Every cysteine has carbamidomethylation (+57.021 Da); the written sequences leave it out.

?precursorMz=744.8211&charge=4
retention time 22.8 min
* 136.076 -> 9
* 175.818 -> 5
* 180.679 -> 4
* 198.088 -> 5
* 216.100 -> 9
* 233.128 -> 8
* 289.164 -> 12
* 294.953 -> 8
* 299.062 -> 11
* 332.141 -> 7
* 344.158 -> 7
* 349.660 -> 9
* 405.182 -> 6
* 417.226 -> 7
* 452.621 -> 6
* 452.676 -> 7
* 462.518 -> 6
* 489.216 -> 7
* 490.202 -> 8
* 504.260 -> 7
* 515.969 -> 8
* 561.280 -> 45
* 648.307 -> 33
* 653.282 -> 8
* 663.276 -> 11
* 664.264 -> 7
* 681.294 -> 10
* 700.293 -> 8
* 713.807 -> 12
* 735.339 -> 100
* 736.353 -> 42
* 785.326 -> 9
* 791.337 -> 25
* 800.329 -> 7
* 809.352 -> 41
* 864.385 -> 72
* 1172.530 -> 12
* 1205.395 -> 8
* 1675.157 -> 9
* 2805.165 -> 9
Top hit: QSSYSQQPYNNQGQQQNMESSGSQGGR picked at isotope +1
Chance of being right: 60%
Lower-ranked matches: QSSYSQQPYN(+0.98)NQGQQQNMESSGSQGGR (10%); QSSYSQQPYNN(+0.98)QGQQQNMESSGSQGGR (5%); QSSYSQQPYNNQ(+0.98)GQQQNMESSGSQGGR (5%)
Neutral mass: 2975.255 Da (M+1 peak)
Ions assigned (best match):
735.339	y8
864.385	y9
561.280	y6
809.352	b7
648.307	y7
791.337	b7-18
289.164	y3
663.276	b6-18
681.294	b6
136.076	immonium Y
216.100	b2
489.216	y10-18^2+
664.264	b6-17
504.260	y5
417.226	y4
344.158	int(SQQ)
198.088	b2-18

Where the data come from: The biological material was derived from Homo sapiens. Proteins were proteolysed with trypsin. The fragmentation method was HCD.